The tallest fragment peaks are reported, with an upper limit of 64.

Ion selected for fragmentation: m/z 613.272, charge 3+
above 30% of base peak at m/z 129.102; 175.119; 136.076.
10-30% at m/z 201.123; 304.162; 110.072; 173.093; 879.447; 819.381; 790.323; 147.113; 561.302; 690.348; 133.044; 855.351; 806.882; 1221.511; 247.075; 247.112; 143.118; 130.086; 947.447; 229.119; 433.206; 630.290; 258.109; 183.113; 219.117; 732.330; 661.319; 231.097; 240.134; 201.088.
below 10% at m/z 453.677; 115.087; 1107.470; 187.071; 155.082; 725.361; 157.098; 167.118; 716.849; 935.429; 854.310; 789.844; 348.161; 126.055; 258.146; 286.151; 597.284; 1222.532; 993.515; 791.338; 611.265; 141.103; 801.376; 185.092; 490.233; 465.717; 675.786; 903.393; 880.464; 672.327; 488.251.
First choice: KMDLENC(+57.02)QEEKEER (99%)
Molecular formula: C72H120N22O30S2
Theoretical neutral mass: 1836.7982 Da
Matched intensity: 30%
Backbone bonds with an ion: 13 of 13
Measured neutral mass: 1836.794 Da
Fragment matches: 175.119: y1 +R, 304.162: y2 +E, 433.206: y3 +E, 561.302: y4 +K, 690.348: y5 +E, 819.381: y6 +E, 947.447: y7 +Q, 1107.470: y8 +C(+57.02), 1221.511: y9 +N, 611.265: y9^2+, 675.786: y10^2+ +E, 732.330: y11^2+ +L, 789.844: y12^2+ +D, 855.351: y13^2+ +M, 488.251: b4, 286.151: y2-18, 672.327: y5-18, 801.376: y6-18, 465.717: y7-17^2+, 133.044: immonium C(cam)

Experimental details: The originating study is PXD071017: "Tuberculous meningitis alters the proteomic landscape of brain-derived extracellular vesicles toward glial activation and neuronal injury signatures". Organism(s): Oryctolagus cuniculus. Conditions of this sample: material: brain-derived extracellular vesicles. The digestion used trypsin. The instrument used was Orbitrap Exploris 240.